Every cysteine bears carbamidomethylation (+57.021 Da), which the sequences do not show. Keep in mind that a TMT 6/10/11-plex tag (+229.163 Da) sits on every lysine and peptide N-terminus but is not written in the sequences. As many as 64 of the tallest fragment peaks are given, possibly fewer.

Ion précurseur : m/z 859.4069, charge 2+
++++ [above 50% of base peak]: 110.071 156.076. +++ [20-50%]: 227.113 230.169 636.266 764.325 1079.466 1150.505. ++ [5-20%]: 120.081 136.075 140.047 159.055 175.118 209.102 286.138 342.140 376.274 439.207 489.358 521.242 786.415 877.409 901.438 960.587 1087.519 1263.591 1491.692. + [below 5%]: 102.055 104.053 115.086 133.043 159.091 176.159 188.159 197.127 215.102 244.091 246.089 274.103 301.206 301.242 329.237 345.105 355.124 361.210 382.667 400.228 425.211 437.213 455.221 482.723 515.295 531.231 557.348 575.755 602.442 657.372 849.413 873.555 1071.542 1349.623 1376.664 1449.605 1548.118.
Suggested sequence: MCDQISDAILDAH (confidence 99%)
Modifications: only the fixed ones; Elemental formula: C68[13C]4H117N18[15N]O25S2; Intensity explained: 68%; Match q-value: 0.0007; Observed mass: 1716.799 Da; Peptide ends: one end was not made by the enzyme
Labelled peaks: M immonium 104.053, H immonium 110.071, C(cam) immonium 133.043, y1 156.076, y2-H2O 209.102, y2 227.113, intact tag 230.169, internal DQ 244.091, internal SDA 274.103, y3 342.140, b1 361.210, y4-H2O 437.213, y4 455.221, b2 521.242, b3 636.266, b4 764.325, a5 849.413, b5 877.409, b7 1079.466, b8 1150.505, b9 1263.591, b10 1376.664, b11 1491.692

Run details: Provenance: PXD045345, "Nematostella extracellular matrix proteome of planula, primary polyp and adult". The sample was sourced from Nematostella vectensis. Sample conditions: material: decellularized mesoglea (extracellular matrix). Peptides were generated by digestion with trypsin. Run on Q Exactive.